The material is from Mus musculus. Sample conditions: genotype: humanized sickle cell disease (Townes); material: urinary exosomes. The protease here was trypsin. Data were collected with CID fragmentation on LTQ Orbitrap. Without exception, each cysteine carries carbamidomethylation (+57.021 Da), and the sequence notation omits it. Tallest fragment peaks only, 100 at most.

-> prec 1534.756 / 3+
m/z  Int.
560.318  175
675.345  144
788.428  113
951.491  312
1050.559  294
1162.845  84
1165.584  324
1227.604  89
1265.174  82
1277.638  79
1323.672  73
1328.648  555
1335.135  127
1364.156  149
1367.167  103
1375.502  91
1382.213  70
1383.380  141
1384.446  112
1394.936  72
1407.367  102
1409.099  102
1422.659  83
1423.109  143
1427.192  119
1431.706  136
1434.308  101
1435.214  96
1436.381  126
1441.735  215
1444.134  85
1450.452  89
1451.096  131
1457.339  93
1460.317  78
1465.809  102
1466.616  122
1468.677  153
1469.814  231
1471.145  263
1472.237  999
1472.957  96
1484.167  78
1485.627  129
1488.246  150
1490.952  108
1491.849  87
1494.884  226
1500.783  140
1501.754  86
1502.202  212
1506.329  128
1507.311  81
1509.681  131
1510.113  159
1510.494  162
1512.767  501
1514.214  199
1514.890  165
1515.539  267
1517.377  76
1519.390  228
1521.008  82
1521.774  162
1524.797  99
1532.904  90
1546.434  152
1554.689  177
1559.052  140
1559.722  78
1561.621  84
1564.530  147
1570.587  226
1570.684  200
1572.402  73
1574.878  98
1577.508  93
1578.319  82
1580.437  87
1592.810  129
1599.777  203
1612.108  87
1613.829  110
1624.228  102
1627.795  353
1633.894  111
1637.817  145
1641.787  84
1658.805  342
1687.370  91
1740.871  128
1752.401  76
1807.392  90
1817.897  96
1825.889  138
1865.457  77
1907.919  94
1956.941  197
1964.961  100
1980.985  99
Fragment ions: y4 (560.32), y5 (675.35), y6 (788.43), y7 (951.49), y8 (1050.56), y9 (1165.58), y21(2+) (1227.60), y10 (1328.65), b25(2+) (1367.17), y11 (1441.74), y26(2+) (1472.24), b27(2+) (1488.25), y12 (1512.77), y27(2+) (1521.77), y28(2+) (1578.32), y29(2+) (1613.83), y13 (1627.80), b30(2+) (1637.82), b14-18 (1641.79), y30(2+) (1687.37), y14 (1740.87), y32-18(2+) (1807.39), b34(2+) (1907.92), y16 (1956.94), y35(2+) (1980.99)
Top candidate: FFSPYTEVQ[Deamidated]EFAIVPLHAAPTEAVSEIDALYDVYLDVWQK
ID confidence: about even
Other contenders: FFSPYTEVQEFAIVPLHAAPTEAVSEIDALYDVYLDVWQK via the M+1 peak [less likely]
Observed mass: 4601.246 Da